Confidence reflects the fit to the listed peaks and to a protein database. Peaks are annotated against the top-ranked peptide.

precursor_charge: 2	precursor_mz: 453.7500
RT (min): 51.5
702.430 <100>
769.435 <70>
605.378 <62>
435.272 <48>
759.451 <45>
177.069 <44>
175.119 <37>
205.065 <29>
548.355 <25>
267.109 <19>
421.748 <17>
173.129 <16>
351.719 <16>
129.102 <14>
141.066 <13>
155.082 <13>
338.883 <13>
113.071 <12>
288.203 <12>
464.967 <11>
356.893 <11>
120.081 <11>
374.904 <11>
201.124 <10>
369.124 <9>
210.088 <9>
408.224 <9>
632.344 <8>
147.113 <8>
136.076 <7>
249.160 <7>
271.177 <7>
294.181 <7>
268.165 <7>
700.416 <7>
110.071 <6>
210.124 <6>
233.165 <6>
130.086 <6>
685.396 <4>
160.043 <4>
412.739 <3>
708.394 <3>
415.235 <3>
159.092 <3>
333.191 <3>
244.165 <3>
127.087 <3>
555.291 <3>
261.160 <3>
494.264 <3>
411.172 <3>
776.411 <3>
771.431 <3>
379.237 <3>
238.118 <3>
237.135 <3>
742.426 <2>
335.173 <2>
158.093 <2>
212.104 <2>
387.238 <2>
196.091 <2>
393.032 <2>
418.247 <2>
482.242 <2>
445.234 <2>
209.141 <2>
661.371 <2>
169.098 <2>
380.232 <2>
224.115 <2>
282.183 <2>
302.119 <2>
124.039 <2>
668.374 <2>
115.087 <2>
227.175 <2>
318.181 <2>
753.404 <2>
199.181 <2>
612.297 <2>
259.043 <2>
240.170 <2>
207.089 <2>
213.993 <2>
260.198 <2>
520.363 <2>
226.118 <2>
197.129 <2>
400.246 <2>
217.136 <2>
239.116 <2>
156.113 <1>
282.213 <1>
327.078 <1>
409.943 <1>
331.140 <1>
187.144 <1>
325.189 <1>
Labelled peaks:
175.119 y1 +R
288.203 y2 +L
435.272 y3 +F
548.355 y4 +L
605.378 y5 +G
702.430 y6 +P
351.719 y6^2
759.451 y7 +G
380.232 y7^2
205.065 b2 +M(ox)G
302.119 b3 +P
158.093 y1-NH3
271.177 y2-NH3
418.247 y3-NH3
742.426 y7-NH3
141.066 b2-CH4SO
238.118 b3-CH4SO
408.224 b5-CH4SO
555.291 b6-CH4SO
668.374 b7-CH4SO
177.069 a2
421.748 precursor-CH4SO^2
445.234 precursor-NH3^2
127.087 internal GP-CO
155.082 internal GP
212.104 internal GPG
233.165 internal LF-CO
261.160 internal LF
268.165 internal PGL
318.181 internal GLF
325.189 internal GPGL
415.235 internal PGLF
120.081 F immonium
Suggested sequence: M(ox)GPGLFLR
Assignment confidence: 99%
Elemental formula: C41H67N11O10S | Calculated monoisotopic mass: 905.4793 Da | Protein: Zinc finger protein 333 (ZNF333, Q96JL9) | Organism: Homo sapiens | Observed mass: 905.485 Da

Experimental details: Biological source: Homo sapiens. Fragment ions were generated by HCD.